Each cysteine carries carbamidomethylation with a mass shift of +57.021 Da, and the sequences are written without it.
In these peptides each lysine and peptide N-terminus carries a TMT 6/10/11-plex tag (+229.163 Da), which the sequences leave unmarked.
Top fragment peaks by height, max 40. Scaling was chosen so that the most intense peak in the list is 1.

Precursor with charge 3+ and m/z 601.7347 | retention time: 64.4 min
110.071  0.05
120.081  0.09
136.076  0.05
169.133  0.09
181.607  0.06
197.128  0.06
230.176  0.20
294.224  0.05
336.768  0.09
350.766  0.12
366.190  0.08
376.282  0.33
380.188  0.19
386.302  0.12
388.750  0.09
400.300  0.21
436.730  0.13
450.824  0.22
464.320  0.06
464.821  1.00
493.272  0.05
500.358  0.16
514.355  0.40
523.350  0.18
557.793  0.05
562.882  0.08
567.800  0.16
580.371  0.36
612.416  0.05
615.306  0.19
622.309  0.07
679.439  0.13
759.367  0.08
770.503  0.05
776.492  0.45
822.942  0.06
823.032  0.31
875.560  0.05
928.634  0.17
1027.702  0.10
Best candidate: KLVEVPVGFK
How sure: high
Modified residues: only the fixed ones | Precursor mass error: +10.2 ppm | Cleavages seen: 9 of 9 | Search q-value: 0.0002 | Source protein: Phosphoglucomutase (pgm, P36938) | Organism: Escherichia coli
Ion assignments:
110.071  0.05 ?
120.081  0.09 immonium F
136.076  0.05 ?
169.133  0.09 ?
181.607  0.06 ?
197.128  0.06 ?
230.176  0.20 ?
294.224  0.05 b1 2+
336.768  0.09 ?
350.766  0.12 b2 2+
366.190  0.08 ?
376.282  0.33 y1
380.188  0.19 ?
386.302  0.12 ?
388.750  0.09 y5 2+
400.300  0.21 b3 2+
436.730  0.13 ?
450.824  0.22 ?
464.320  0.06 ?
464.821  1.00 b4 2+
493.272  0.05 ?
500.358  0.16 ?
514.355  0.40 b5 2+
523.350  0.18 y2
557.793  0.05 ?
562.882  0.08 b6 2+
567.800  0.16 ?
580.371  0.36 y3
612.416  0.05 b7 2+
615.306  0.19 ?
622.309  0.07 ?
679.439  0.13 y4
759.367  0.08 ?
770.503  0.05 ?
776.492  0.45 y5
822.942  0.06 ?
823.032  0.31 ?
875.560  0.05 y6
928.634  0.17 b4
1027.702  0.10 b5

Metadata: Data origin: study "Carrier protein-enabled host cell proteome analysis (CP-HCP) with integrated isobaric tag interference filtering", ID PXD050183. Biological source: Escherichia coli. Recorded for this sample: strain: DH5-alpha; material: cell lysate digest; medium: LB broth. The proteins were cleaved with trypsin. For these measurements the instrument was Orbitrap Fusion and fragmentation was done by HCD.